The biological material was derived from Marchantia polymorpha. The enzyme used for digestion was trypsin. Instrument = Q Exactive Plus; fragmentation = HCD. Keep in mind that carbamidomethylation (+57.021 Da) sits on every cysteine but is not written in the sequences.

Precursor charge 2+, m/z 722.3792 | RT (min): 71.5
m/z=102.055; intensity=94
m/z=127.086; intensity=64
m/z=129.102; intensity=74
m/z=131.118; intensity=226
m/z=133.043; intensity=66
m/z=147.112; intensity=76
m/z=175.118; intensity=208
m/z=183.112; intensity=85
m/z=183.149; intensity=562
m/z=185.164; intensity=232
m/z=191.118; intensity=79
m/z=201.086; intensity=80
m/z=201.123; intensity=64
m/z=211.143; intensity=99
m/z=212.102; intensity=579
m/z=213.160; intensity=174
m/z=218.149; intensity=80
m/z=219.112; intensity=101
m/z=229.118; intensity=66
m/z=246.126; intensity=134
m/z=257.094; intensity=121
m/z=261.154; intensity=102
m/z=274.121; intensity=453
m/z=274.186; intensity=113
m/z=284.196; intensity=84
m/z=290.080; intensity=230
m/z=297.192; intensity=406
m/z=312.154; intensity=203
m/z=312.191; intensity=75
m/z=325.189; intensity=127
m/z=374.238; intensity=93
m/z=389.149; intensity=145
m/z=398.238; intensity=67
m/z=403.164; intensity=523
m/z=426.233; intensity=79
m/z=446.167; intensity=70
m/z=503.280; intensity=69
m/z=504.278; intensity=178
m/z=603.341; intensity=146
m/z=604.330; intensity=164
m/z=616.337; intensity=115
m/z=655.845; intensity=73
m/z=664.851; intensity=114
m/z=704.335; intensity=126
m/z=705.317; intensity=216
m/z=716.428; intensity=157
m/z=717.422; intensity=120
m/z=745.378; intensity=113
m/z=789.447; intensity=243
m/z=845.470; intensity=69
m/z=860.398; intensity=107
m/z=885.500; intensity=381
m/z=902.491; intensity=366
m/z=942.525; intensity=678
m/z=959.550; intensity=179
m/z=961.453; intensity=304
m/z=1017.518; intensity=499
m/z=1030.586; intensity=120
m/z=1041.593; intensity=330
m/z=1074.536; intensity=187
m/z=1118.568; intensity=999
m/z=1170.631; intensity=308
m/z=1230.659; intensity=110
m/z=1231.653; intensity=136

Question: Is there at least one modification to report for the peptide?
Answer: None to report.

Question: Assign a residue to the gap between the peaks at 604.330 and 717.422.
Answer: Observed difference: 113.092. Matching residue: leucine or isoleucine (L/I). Residue mass: 113.084.

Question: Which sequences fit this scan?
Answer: ICEVGPALTELNK
Estimated confidence: 0.99

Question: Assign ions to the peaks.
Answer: 102.055 (Imm-E), 129.102 (y1-18), 133.043 (Imm-C(cam)), 147.112 (y1), 246.126 (a2), 261.154 (y2), 274.121 (b2), 325.189 (int(VGPA)), 374.238 (y3), 389.149 (int(CEV)), 403.164 (b3), 446.167 (int(CEVG)), 503.280 (y4), 604.330 (y5), 717.422 (y6), 885.500 (y8), 942.525 (y9), 1041.593 (y10), 1170.631 (y11)
Likely co-fragmented peptide: LVAEAGIGTVASGVAK (2+), giving 213.160 (b2), 218.149 (y2), 284.196 (b3), 789.447 (y9), 959.550 (y11), 1030.586 (y12), 1230.659 (y14)